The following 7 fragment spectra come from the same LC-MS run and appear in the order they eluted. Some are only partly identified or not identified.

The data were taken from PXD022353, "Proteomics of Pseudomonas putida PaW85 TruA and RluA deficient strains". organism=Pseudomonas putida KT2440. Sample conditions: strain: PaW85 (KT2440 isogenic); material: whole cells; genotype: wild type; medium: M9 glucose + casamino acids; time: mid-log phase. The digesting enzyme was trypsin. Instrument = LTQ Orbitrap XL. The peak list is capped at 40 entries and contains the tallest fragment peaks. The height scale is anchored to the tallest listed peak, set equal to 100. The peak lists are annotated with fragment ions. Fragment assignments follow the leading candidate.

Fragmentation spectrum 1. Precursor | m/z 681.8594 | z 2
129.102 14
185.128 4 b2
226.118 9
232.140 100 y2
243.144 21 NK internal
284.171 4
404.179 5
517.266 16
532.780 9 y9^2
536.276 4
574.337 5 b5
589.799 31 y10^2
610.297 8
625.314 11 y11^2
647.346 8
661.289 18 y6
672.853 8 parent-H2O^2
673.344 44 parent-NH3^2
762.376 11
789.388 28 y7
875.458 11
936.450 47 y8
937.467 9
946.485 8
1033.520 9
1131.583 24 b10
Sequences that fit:
1. LANKFKQEGN(+0.98)GR 0.99
Monoisotopic mass: 1361.7052 Da

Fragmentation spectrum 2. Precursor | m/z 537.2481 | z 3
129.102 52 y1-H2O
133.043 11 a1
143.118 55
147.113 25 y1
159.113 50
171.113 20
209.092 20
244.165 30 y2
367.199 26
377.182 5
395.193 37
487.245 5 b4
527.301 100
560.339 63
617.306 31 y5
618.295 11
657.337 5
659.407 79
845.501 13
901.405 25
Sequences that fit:
1. C(+57.02)RGIMNC(+57.02)VNVC(+57.02)PK with an M+2 precursor 0.90
Monoisotopic mass: 1606.7200 Da | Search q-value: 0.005

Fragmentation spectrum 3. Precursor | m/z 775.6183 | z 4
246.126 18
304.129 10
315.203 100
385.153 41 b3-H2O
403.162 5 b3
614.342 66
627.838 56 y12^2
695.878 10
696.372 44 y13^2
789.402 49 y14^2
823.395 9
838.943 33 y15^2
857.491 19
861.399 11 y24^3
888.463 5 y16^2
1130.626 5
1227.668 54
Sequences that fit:
1. ELC(+57.02)IDTGDSDDTVVWHPGNRPLMGVTGR with an M+2 precursor 0.90
Monoisotopic mass: 3096.4393 Da | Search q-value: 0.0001

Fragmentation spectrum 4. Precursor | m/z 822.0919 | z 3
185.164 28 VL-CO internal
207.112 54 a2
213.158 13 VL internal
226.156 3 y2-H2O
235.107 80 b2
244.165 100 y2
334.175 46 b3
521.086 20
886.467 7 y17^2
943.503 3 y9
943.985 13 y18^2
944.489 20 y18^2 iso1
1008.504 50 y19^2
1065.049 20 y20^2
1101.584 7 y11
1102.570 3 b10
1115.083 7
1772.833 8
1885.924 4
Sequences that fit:
1. AYVLEN(+0.98)GRVVMQGTGEALLTDPK with an M+2 precursor 0.90
Monoisotopic mass: 2461.2523 Da

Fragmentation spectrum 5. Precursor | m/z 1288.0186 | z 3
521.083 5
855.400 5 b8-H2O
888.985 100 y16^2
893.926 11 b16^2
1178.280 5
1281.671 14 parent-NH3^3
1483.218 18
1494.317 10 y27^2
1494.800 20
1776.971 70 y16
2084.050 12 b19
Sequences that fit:
1. TLDEAETIKNTQLAEELALPPVKIHC(+57.02)SVLAEDAIK with an M+2 precursor 0.55
2. another sequence or form 0.45

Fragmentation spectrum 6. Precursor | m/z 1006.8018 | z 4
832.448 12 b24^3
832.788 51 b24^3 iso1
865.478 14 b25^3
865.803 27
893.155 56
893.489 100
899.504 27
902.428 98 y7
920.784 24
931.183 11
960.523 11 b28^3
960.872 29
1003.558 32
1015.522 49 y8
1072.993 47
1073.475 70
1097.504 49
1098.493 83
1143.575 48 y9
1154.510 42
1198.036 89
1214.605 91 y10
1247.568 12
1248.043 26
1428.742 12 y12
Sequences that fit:
1. ATLLVLHGPNLNLLGTREPGHYGAVTLAQINQDLEQR with an M+2 precursor 0.55
2. another sequence or form 0.45

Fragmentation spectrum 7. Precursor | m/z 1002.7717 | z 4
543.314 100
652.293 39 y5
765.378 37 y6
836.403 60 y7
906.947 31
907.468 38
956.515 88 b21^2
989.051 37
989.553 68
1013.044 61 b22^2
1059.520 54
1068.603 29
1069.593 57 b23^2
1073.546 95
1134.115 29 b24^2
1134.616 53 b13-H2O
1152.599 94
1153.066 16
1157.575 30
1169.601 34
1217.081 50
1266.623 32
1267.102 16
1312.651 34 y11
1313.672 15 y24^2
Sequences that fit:
1. KAGNVAAEGAIAVKTDGTSAVLLEVNSQTDFLALQDDFK with an M+1 precursor 0.55
2. another sequence or form 0.45